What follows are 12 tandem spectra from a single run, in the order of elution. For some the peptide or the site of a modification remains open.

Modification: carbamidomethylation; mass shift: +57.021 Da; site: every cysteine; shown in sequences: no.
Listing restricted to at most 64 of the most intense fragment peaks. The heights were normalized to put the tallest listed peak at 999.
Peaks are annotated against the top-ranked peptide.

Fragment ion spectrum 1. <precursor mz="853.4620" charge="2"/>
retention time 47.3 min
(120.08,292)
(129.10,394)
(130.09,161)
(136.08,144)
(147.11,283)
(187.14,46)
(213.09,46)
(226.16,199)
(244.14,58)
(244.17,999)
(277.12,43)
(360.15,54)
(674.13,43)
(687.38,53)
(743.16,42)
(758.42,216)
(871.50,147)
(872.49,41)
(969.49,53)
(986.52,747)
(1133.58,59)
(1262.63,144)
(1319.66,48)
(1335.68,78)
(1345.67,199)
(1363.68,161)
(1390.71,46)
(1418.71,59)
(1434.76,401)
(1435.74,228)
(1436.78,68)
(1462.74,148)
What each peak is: 147.11 [y1 +K], 244.17 [y2 +P], 687.38 [b7], 758.42 [b8 +A], 871.50 [b9 +L], 986.52 [b10 +D], 1133.58 [b11 +F], 1262.63 [b12 +T[+27.9949]], 1363.68 [b13 +T], 1462.74 [b14 +V], 129.10 [y1-H2O], 130.09 [y1-NH3], 226.16 [y2-H2O], 969.49 [b10-NH3], 1345.67 [b13-H2O], 1434.76 [a14], 277.12 [int. FT[+27.9949]], 120.08 [F immonium]
ID: RVVSSTGALDFT[+27.9949]TVPK 0.80; or RVVSSTGALDFTT[+27.9949]VPK 0.10
The fragments leave the site open.
Source protein: Dihydrolipoyl dehydrogenase (SAMN04488557_3216, A0A1I7NS93); Protein positions: 158-173

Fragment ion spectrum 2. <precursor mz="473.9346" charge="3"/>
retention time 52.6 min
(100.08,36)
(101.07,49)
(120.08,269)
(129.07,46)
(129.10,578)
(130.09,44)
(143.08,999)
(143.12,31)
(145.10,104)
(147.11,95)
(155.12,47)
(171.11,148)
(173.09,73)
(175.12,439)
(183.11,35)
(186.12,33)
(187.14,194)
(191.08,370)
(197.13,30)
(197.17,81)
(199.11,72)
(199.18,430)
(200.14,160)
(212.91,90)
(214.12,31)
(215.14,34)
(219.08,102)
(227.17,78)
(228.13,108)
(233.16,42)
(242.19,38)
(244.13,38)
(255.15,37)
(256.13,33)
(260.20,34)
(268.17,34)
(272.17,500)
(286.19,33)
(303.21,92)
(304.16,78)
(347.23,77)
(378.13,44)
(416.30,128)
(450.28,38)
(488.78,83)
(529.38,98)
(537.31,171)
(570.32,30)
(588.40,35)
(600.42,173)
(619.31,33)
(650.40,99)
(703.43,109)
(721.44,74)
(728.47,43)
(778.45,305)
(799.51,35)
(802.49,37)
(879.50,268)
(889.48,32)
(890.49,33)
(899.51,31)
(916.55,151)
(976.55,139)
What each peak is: 175.12 [y1 +R], 303.21 [y2 +K], 450.28 [y3 +F], 537.31 [y4 +S], 650.40 [y5 +L], 721.44 [y6 +A], 778.45 [y7 +G], 879.50 [y8 +T], 976.55 [y9 +P], 488.78 [y9++], 227.17 [b2 +II], 286.19 [y2-NH3], 703.43 [y6-H2O], 199.18 [a2], 256.13 [int. PTG], 120.08 [F immonium]
ID: IITDPTGALSFKR picked at isotope +1 0.90
PTMs: none; Chemical formula: C64H107N17O19; Intensity explained: 33%; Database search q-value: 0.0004; Source protein: Cobaltochelatase subunit CobT (SAMN04488557_3144, A0A1I7NS18); Protein positions: 386-398

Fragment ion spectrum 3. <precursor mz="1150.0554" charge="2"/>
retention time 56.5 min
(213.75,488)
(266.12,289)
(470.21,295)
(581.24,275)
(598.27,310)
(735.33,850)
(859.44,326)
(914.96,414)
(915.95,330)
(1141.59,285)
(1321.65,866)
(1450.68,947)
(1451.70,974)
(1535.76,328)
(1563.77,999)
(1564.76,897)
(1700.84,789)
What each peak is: 470.21 [y3 +YCK], 598.27 [y4 +Q], 735.33 [y5 +H], 859.44 [b8], 1321.65 [b12], 1450.68 [b13 +E], 1563.77 [b14 +I], 1700.84 [b15 +H], 914.96 [b16++ +Q], 581.24 [y4-NH3], 266.12 [int. HQ]
ID: VAQAFREGFSLDEIHQYCK picked at isotope +1 0.90
PTMs: only the fixed ones; Chemical formula: C102H152N28O31S; Intensity explained: 66%; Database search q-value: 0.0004; Source protein: Carbamoyl phosphate synthase large chain (carB, A0A1I7NWK3); Protein positions: 441-459

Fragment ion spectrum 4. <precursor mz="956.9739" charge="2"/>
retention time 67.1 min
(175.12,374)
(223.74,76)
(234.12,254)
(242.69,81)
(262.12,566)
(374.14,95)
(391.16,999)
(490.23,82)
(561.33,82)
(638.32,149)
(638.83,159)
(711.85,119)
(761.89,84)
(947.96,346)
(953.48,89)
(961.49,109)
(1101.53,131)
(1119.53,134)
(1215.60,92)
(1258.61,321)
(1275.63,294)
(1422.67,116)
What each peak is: 175.12 [y1 +R], 1275.63 [y11], 638.32 [y11++], 711.85 [y12++ +F], 262.12 [b2 +NF], 391.16 [b3 +E], 490.23 [b4 +V], 961.49 [b8], 1258.61 [y11-NH3], 374.14 [b3-NH3], 234.12 [a2], 947.96 [precursor-NH3++]
ID: NFEVFPINAYEAEGRR picked at isotope +1 0.90
PTMs: none; Chemical formula: C86H126N24O26; Intensity explained: 78%; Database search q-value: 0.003; Source protein: Uncharacterized conserved protein, DUF2126 family (SAMN04488557_3179, A0A1I7NS88); Protein positions: 1049-1064

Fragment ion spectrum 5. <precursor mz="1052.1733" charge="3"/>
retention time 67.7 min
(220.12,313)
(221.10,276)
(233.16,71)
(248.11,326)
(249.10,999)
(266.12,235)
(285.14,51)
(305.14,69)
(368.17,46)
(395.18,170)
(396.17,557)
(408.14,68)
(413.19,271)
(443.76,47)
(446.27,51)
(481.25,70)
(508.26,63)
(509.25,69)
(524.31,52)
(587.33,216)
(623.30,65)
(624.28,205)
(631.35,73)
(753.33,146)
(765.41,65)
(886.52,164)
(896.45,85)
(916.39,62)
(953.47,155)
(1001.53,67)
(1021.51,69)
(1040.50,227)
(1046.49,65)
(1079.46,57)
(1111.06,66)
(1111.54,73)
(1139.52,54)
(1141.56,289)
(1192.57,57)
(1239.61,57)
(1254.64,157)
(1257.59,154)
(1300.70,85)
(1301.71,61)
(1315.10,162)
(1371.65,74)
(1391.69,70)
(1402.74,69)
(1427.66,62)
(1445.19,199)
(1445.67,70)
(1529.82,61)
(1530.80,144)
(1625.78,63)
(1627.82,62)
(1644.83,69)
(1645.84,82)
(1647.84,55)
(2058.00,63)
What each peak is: 446.27 [y4], 631.35 [y6 +AN], 886.52 [y8 +RV], 443.76 [y8++], 1001.53 [y9 +D], 1300.70 [y11 +WL], 1529.82 [y13 +QT], 765.41 [y13++], 1644.83 [y14 +D], 1111.54 [y19++], 1257.59 [y21++ +EY], 1315.10 [y22++ +D], 1371.65 [y23++ +I], 1445.19 [y24++ +F], 266.12 [b2 +QH], 413.19 [b3 +F], 1627.82 [y14-NH3], 1021.51 [y18-NH3++], 248.11 [b2-H2O], 249.10 [b2-NH3], 395.18 [b3-H2O], 396.17 [b3-NH3], 508.26 [b4-H2O], 509.25 [b4-NH3], 623.30 [b5-H2O], 624.28 [b5-NH3], 753.33 [b6-NH3], 916.39 [b7-NH3], 1079.46 [b8-NH3], 1046.49 [precursor-NH3+++], 285.14 [int. HF], 408.14 [int. DEY], 1645.84 [y14 13C]
ID: QHFIDEYYGN[+0.9840]ELDQTWLDRVANNGKK 0.85; or other 0.15
PTMs: deamidation on N10; Chemical formula: C140H204N38O46; Intensity explained: 63%; Source protein: RNA polymerase sigma factor RpoD (rpoD, A0A1I7NWS9); Protein positions: 345-370

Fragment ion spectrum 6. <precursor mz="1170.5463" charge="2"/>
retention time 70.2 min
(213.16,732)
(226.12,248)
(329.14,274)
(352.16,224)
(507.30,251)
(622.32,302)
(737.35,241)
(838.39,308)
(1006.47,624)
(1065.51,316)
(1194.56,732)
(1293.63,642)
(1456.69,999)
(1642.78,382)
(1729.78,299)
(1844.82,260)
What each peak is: 507.30 [y4], 622.32 [y5 +D], 737.35 [y6 +D], 838.39 [y7 +T], 1065.51 [y9 +NL], 1194.56 [y10 +E], 1293.63 [y11 +V], 1456.69 [y12 +Y], 1642.78 [y13 +W], 1729.78 [y14 +S], 1006.47 [y18++], 329.14 [b3 +VND], 226.12 [int. PAG]
ID: VNDPAGGSWYVENLTDDM[+15.9949]AK[+14.0157]K 0.70; or VNDPAGGSWYVENLTDD[+14.0157]M[+15.9949]AKK 0.10; or VNDPAGGSWYVENLTDDM[+15.9949]AKK[+14.0157] 0.05
The fragments leave the site open.
Source protein: Heterodimeric methylmalonyl-CoA mutase small subunit (SAMN04488557_0729, A0A1I7MXZ7); Protein positions: 378-398

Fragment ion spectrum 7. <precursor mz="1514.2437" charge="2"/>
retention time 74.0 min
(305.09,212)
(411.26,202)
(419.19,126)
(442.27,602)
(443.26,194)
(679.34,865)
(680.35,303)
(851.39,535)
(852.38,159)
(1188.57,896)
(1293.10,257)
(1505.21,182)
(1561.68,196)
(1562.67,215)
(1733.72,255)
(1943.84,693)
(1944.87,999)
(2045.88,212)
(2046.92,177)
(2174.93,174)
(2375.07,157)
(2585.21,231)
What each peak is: 419.19 [y3 +EDR], 679.34 [y5 +FI], 851.39 [y7 +GD], 1188.57 [y10 +SHL], 1561.68 [y13 +EED], 1733.72 [y15 +GD], 1943.84 [y17 +PI], 442.27 [b4], 411.26 [int. PISL]
ID: IAKEPISLETPIGDEEDSHLGDFIEDR picked at isotope +2 0.90
PTMs: none; Chemical formula: C131H205N33O49; Intensity explained: 56%; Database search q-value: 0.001

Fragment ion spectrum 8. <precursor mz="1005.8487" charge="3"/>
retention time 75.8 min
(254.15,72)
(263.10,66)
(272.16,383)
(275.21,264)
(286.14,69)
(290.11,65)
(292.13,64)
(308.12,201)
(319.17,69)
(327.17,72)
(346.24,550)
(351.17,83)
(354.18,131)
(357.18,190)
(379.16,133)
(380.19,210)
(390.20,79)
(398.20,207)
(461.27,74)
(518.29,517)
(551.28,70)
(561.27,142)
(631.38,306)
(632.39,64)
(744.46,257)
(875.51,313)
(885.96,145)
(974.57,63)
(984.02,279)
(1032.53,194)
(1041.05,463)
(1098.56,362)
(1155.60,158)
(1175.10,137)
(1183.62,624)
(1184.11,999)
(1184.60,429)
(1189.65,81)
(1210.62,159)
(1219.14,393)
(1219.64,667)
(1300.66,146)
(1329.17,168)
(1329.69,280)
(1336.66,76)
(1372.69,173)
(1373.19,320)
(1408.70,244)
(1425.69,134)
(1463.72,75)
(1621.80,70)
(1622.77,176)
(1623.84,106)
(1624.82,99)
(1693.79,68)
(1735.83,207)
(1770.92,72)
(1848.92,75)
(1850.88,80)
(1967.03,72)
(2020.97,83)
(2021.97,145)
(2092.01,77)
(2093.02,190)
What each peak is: none
ID: unassigned

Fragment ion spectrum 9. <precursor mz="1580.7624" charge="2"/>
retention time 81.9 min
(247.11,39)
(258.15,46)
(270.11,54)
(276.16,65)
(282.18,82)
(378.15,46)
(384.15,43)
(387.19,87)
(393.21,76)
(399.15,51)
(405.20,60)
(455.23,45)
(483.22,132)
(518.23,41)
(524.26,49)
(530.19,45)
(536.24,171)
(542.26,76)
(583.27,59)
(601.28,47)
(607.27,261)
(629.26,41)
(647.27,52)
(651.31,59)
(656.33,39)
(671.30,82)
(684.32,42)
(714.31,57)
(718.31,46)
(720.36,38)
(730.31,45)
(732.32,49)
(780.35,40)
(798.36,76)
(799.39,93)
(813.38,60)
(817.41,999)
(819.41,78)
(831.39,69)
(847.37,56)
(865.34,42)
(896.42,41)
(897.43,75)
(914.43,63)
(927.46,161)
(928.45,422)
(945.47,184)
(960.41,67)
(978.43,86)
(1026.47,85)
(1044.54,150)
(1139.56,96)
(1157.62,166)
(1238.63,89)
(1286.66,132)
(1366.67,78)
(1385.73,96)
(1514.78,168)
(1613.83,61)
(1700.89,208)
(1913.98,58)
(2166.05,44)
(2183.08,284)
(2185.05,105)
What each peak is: 276.16 [y2 +EK], 405.20 [y3 +E], 536.24 [y4 +M], 607.27 [y5 +A], 720.36 [y6 +I], 817.41 [y7 +P], 945.47 [y8 +Q], 1044.54 [y9 +V], 1157.62 [y10 +L], 1286.66 [y11 +E], 1385.73 [y12 +V], 1514.78 [y13 +T[+27.9949]], 1613.83 [y14 +V], 1700.89 [y15 +S], 1913.98 [y17 +NV], 2183.08 [y20 +PGD], 601.28 [b6], 732.32 [b7 +M], 831.39 [b8 +V], 978.43 [b9 +M[+15.9949]], 258.15 [y2-H2O], 387.19 [y3-H2O], 518.23 [y4-H2O], 927.46 [y8-H2O], 928.45 [y8-NH3], 2166.05 [y20-NH3], 583.27 [b6-H2O], 714.31 [b7-H2O], 813.38 [b8-H2O], 914.43 [b9-CH4SO], 960.41 [b9-H2O], 247.11 [int. VM[+15.9949]], 270.11 [int. PGD], 282.18 [int. PIA], 378.15 [int. MVM[+15.9949]], 384.15 [int. PGDN], 483.22 [int. PGDNV], 671.30 [int. PIAMEE]
ID: LAEGTEMVM[+15.9949]PGDNVSVT[+27.9949]VELVQPIAMEEK 0.90
PTMs: oxidation on M9 and formylation on T17; Chemical formula: C134H222N32O49S3; Intensity explained: 75%; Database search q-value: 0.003; Source protein: Elongation factor Tu (tuf, A0A1I7ND00); Protein positions: 352-380

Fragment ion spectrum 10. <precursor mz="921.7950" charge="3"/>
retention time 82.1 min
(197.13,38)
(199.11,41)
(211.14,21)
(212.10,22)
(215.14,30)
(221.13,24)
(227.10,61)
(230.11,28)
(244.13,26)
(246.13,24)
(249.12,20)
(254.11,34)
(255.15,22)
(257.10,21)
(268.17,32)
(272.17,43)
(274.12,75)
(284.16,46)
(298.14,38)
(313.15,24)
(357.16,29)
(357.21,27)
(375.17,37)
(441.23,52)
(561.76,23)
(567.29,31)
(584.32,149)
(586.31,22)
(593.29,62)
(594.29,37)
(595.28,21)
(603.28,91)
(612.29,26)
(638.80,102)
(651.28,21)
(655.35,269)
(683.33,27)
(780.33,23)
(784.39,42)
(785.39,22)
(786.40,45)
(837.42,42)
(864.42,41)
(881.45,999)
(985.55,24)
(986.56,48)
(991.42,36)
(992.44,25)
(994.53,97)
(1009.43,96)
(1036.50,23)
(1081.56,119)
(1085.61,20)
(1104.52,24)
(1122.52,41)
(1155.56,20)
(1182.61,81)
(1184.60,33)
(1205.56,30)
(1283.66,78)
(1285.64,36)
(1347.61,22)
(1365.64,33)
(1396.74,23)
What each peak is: 272.17 [y2 +PR], 584.32 [y5 +PNT], 655.35 [y6 +A], 784.39 [y7 +E], 881.45 [y8 +P], 441.23 [y8++], 994.53 [y9 +I], 1081.56 [y10 +S], 1182.61 [y11 +T], 1283.66 [y12 +T], 1396.74 [y13 +L], 274.12 [b2 +LC], 375.17 [b3 +T], 651.28 [b5 +FE], 780.33 [b6 +E], 1009.43 [b9 +TGA], 1122.52 [b10 +I], 1365.64 [b13 +TAA], 255.15 [y2-NH3], 567.29 [y5-NH3], 864.42 [y8-NH3], 357.16 [b3-H2O], 991.42 [b9-H2O], 1205.56 [b11-H2O], 1347.61 [b13-H2O], 246.13 [a2], 197.13 [int. IT-H2O], 199.11 [int. TP], 211.14 [int. IP], 212.10 [int. PN], 215.14 [int. IT], 221.13 [int. TF-CO], 227.10 [int. PE], 230.11 [int. TGA], 244.13 [int. TAA], 249.12 [int. TF], 313.15 [int. PNT], 357.21 [int. AITA]
ID: LCTFEETGAITAALTTSIPEAPNTPR picked at isotope +2 0.99
PTMs: only the fixed ones; Chemical formula: C119H193N31O42S; Intensity explained: 75%; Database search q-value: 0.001

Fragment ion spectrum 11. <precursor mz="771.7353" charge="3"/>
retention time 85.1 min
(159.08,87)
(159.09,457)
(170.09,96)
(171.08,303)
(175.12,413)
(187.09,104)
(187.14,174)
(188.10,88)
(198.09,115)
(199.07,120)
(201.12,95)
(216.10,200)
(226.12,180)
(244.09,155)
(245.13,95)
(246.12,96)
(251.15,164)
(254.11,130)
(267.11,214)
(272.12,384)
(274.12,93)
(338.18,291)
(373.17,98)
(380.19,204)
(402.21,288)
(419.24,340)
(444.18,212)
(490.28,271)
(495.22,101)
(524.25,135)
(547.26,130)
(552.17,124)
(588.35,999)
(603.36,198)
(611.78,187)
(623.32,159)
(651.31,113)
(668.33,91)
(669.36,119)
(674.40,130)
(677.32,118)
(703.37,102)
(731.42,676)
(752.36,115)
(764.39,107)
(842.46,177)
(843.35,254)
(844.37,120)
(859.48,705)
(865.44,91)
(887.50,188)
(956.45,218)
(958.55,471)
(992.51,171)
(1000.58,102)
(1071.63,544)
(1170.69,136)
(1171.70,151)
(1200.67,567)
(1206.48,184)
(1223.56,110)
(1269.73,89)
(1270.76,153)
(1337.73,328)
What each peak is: 175.12 [y1 +R], 419.24 [y3 +PF], 490.28 [y4 +A], 603.36 [y5 +L], 674.40 [y6 +A], 731.42 [y7 +G], 859.48 [y8 +Q], 958.55 [y9 +V], 1071.63 [y10 +L], 1200.67 [y11 +E], 1337.73 [y12 +H], 216.10 [b2 +QS], 402.21 [y3-NH3], 842.46 [y8-NH3], 198.09 [b2-H2O], 199.07 [b2-NH3], 956.45 [b9-H2O], 547.26 [b10-H2O++], 611.78 [b11-H2O++], 188.10 [a2], 159.08 [int. TG], 245.13 [int. PF], 246.12 [int. SW-CO], 251.15 [int. LH], 267.11 [int. HE], 272.12 [int. GVD], 274.12 [int. SW], 373.17 [int. TGVD], 380.19 [int. LHE], 495.22 [int. DLHE], 159.09 [W immonium]
ID: QSSWTGVDLHELVQGALAPFR picked at isotope +2 0.99
PTMs: none; Chemical formula: C104H159N29O31; Intensity explained: 59%; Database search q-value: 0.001; Source protein: Blue-light-activated histidine kinase (SAMN04488557_1676, A0A1I7NDD8); Protein positions: 344-364

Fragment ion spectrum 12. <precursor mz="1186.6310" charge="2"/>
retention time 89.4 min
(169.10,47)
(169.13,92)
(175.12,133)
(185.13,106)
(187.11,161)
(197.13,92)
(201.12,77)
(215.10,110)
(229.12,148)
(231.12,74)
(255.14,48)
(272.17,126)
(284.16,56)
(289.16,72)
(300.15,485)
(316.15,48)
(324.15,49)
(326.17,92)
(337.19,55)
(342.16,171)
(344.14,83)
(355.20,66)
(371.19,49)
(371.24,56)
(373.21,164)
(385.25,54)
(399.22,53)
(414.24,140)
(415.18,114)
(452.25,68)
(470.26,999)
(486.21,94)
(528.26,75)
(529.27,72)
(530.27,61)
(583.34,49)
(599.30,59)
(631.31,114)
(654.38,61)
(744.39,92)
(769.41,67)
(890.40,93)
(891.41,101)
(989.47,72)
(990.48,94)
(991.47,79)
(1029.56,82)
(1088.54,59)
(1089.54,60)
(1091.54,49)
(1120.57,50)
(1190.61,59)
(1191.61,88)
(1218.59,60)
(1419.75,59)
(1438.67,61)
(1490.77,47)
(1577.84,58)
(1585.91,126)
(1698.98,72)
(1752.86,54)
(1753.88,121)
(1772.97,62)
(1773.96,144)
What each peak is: 373.21 [y3 +PEK], 470.26 [y4 +P], 583.34 [y5 +L], 654.38 [y6 +A], 769.41 [y7 +D], 1029.56 [y9 +FL], 185.13 [b2 +AL], 300.15 [b3 +D], 399.22 [b4 +V], 528.26 [b5 +E], 599.30 [b6 +A], 355.20 [y3-H2O], 452.25 [y4-H2O], 284.16 [int. PVS], 324.15 [int. PPE], 344.14 [int. DVE], 415.18 [int. DVEA], 631.31 [int. PVSAFE]
ID: ALDVEAPVSAFEIFLDALPPEK picked at isotope +1 0.99
PTMs: none; Chemical formula: C111H171N23O34; Intensity explained: 42%; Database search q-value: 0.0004; Source protein: Phenylalanine--tRNA ligase beta subunit (pheT, A0A1I7MU44); Protein positions: 682-703

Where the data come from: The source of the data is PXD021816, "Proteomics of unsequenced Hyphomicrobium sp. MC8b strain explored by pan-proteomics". Organism: Hyphomicrobium sp. MC8b. Cell pellets lysed in LDS buffer with bead beating; short SDS-PAGE, single gel band in-gel trypsin digestion; nanoLC C18 90-min gradient on Q Exactive HF, Top20 data-dependent HCD, label-free quantification. Sample details: strain: MC8b; material: cells; medium: mineral minimal medium; time: exponential phase; genome: PRJEB40967. Proteins were digested with trypsin. Data were collected on Q Exactive HF.